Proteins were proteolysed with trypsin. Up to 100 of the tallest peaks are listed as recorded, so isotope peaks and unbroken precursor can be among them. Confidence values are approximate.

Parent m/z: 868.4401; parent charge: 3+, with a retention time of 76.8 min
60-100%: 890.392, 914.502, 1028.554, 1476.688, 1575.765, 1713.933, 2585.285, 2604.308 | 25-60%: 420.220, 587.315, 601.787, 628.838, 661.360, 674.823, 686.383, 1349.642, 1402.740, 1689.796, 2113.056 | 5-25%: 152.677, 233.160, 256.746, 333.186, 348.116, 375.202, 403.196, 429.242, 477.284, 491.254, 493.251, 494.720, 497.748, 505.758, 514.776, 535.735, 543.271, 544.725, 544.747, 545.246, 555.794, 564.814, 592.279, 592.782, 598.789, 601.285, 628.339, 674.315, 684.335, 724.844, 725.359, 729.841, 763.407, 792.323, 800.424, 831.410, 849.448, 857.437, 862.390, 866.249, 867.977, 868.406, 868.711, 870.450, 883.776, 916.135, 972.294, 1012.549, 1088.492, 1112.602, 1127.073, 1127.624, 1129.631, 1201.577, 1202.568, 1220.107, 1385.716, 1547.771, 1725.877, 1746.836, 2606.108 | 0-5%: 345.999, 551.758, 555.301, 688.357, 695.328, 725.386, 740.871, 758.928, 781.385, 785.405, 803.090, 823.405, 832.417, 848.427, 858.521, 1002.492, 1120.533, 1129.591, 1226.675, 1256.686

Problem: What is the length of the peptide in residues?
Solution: Residues: 24.

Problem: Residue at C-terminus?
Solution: Lysine, K.

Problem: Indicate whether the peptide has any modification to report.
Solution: Modifications to report: none.

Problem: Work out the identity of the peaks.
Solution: y2+ (333.186), y3+ (420.220), y4+ (491.254), y6+ (661.360), y8++ (429.242), y9+ (914.502), y10+ (1028.554), y10++ (514.776), y11+ (1127.624), y12++ (628.339), y13+ (1402.740), y16+ (1713.933), b3+ (348.116), b8+ (890.392), b10+ (1088.492), b10++ (544.747), b11+ (1201.577), b11++ (601.285), b12++ (674.823), b13+ (1476.688), b14+ (1575.765), b15+ (1689.796), b16+ (1746.836), b20+ (2113.056), y3-NH3+ (403.196), y5-NH3+ (587.315), y11-H2O++ (555.301), y11-NH3++ (555.794), y13-NH3+ (1385.716), y15-NH3++ (800.424), b10-H2O++ (535.735), b11-H2O++ (592.279), b11-NH3++ (592.782), b13-H2O++ (729.841), b22-H2O++ (1127.073), b23-H2O++ (1220.107), a8+ (862.390), a14+ (1547.771), int(FQV) (375.202), int(PTLFQV) (686.383), b10++ isotope (545.246), b11++ isotope (601.787)

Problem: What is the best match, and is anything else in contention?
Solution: SEMAKDEVPTLFQVNGPVGLASWK
How sure: 99%

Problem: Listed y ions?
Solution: y2, y3, y4, y6, y8, y9, y10, y11, y12, y13 and y16.